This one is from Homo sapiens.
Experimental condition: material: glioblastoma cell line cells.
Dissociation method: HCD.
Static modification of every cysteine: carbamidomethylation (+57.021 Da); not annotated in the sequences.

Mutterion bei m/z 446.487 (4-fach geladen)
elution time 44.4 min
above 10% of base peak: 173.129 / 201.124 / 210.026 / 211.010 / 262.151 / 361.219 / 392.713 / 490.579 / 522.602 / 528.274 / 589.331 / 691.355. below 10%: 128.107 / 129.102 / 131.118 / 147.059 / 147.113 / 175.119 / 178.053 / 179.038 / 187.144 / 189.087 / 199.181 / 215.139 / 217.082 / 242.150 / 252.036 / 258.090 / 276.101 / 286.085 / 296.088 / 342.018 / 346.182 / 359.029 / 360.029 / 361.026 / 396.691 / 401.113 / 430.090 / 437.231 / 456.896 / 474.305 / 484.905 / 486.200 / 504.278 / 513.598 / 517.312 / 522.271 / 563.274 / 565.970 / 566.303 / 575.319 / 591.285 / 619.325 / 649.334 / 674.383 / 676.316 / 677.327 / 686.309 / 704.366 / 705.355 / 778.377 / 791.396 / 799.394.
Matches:
1. SLLTSRPEDTTHNRR, 0.99
Modifications: none
Explained intensity: 49%
Backbone bonds with an ion: 8 of 14
Ion assignments: 175.119 y1; 392.713 y6 2+; 563.274 y9 2+; 456.896 y11 3+; 490.579 y12 3+; 528.274 y13 3+; 565.970 y14 3+; 201.124 b2; 484.905 b13 3+; 173.129 a2; 187.144 int(LT-CO); 189.087 int(TS); 215.139 int(LT); 217.082 int(DT); 566.303 y14 3+ isotope